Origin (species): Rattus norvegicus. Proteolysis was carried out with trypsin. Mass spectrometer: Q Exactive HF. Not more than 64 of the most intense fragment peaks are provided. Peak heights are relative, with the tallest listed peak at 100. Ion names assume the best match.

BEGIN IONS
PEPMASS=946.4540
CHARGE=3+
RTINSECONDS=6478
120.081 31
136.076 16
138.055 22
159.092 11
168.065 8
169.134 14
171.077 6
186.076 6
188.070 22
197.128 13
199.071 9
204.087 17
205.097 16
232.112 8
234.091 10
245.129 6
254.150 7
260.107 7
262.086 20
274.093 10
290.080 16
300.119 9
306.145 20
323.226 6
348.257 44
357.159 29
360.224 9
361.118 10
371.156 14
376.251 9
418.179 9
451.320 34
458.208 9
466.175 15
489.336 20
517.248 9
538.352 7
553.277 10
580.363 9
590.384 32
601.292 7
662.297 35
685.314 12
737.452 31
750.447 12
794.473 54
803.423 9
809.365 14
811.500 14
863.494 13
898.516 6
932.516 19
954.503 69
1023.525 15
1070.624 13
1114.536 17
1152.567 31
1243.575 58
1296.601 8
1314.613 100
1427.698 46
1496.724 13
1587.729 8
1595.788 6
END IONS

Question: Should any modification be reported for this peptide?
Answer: Yes. Reportable: a TMTpro tag on the N-terminus, carbamidomethylation on C6, carbamidomethylation on C7, carbamidomethylation on C11 and carbamidomethylation on C20.

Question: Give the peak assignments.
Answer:
120.081 immonium F
159.092 immonium W
169.134 PV-CO internal
197.128 PV internal
205.097 y1
232.112 C(+57.02)V-CO internal
234.091 C(+57.02)T-CO internal
245.129 FP internal
260.107 C(+57.02)V internal
262.086 C(+57.02)T internal
290.080 C(+57.02)E internal
306.145 y2
348.257 a1
357.159 PVC(+57.02) internal
361.118 C(+57.02)EA internal
376.251 b1
458.208 PVC(+57.02)T internal
466.175 y3
489.336 b2
590.384 b3
662.297 y5
737.452 b4
794.473 b5
809.365 y6
954.503 b6
1114.536 b7
1243.575 b8
1296.601 b9-H2O
1314.613 b9
1427.698 b10
1587.729 b11

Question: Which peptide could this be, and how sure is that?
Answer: (+304.21)-ALTFGC(+57.02)C(+57.02)EALC(+57.02)VLSAAFPVC(+57.02)TW
ID confidence: very strong

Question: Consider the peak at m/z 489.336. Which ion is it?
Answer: Ion b2 is the peak at m/z 489.336: the first 2 residues (AL), charge 1+.

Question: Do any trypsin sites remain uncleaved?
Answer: It has none.